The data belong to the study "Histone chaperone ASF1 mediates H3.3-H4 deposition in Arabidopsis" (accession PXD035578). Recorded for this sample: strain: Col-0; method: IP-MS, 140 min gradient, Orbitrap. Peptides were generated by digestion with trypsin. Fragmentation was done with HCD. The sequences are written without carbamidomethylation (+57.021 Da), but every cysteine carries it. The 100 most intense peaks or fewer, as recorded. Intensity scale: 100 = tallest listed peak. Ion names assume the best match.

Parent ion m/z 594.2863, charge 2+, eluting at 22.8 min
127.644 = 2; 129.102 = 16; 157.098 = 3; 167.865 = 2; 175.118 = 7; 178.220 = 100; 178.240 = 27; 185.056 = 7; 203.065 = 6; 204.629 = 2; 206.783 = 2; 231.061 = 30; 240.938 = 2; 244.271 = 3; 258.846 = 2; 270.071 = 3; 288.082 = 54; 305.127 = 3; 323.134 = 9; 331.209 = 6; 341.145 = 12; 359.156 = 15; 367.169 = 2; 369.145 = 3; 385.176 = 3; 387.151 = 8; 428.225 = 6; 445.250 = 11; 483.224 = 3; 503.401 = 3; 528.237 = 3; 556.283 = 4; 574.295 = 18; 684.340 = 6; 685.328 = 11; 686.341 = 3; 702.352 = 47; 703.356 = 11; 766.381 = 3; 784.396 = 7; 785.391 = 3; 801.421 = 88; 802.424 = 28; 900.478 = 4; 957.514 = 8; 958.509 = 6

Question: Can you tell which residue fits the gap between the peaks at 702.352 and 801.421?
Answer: The residue matching the gap of 99.069 is valine (V), residue mass 99.068.

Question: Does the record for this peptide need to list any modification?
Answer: No, none to report.

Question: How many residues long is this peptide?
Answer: Peptide length = 11 residues.

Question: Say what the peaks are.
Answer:
- y(1), 175.12
- y(3), 331.21
- y(4), 445.25
- y(5), 574.30
- y(6), 702.35
- y(7), 801.42
- y(9), 957.51
- b(2), 231.06
- b(3), 288.08
- b(4), 387.15
- y(4)-17, 428.23
- y(5)-18, 556.28
- y(6)-18, 684.34
- y(6)-17, 685.33
- y(7)-17, 784.40
- b(3)-18, 270.07
- b(4)-18, 369.15
- a(2), 203.07
- a(4), 359.16
- GV-28 internal, 129.10
- GV internal, 157.10
- y(6) iso1, 703.36
- y(7) iso1, 802.42
- y(9) iso1, 958.51

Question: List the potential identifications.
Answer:
* DDGVVQENGVR: 99%

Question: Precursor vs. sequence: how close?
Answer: Expected m/z 594.2862; deviation +0.2 ppm.

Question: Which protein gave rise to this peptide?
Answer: PWWP domain-containing protein 3 (PDP3, Q9FNE4), residues 31 to 41 (not unique: other genes encoding it, 3).

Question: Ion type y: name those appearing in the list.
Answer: y1, y3, y4, y5, y6, y7 and y9.